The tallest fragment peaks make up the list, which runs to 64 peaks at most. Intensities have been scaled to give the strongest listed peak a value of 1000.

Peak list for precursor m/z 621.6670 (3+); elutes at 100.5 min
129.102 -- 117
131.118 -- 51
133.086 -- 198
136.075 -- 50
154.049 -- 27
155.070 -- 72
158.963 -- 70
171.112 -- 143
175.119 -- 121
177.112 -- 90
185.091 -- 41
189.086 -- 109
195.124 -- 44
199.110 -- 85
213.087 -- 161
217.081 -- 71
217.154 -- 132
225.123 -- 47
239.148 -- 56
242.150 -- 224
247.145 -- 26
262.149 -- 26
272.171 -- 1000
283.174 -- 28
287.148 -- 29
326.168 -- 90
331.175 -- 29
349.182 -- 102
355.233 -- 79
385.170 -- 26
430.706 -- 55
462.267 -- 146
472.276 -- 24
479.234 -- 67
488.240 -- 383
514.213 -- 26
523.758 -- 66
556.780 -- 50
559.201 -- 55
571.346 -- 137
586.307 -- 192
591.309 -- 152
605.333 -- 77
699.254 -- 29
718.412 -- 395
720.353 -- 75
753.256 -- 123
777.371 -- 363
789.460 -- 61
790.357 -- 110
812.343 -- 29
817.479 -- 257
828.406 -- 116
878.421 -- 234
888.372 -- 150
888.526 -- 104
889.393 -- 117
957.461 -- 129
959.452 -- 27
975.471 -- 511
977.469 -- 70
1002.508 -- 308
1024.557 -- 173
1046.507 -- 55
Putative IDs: {"KTEIVFVAPTGEEISSR": 0.99}
PTMs: none; Molecular formula: C82H135N21O28; Calculated monoisotopic mass: 1861.9785 Da; Explained intensity: 44%; Cleavages seen: 13 of 16; Measured neutral mass: 1861.979 Da
Peak annotations: VA internal (171.112), y1 (175.119), VF internal (247.145), y2 (262.149), y3-18 (331.175), y3 (349.182), PTGE internal (385.170), y8-18^2+ (430.706), y4 (462.267), b4 (472.276), y9-18^2+ (479.234), y9^2+ (488.240), PTGEE internal (514.213), y10^2+ (523.758), b5 (571.346), y5 (591.309), b6 (718.412), y6 (720.353), y7 (777.371), b7 (817.479), y8 (878.421), b8 (888.526), y9-18 (957.461), y9 (975.471), y10 (1046.507)

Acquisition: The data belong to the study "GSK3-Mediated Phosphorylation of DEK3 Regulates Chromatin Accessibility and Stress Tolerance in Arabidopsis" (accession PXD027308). Sample organism: Arabidopsis thaliana. Sample conditions: material: seedling nuclei; time: 10 days old; genotype: DEK3 T313A-GFP (phospho-null); treatment: GFP immunoprecipitation; extract: anti-GFP pull-down of cross-linked nuclear extract. The peptides come from proteins digested with trypsin. Instrument used: Q Exactive. Fragmentation used: HCD.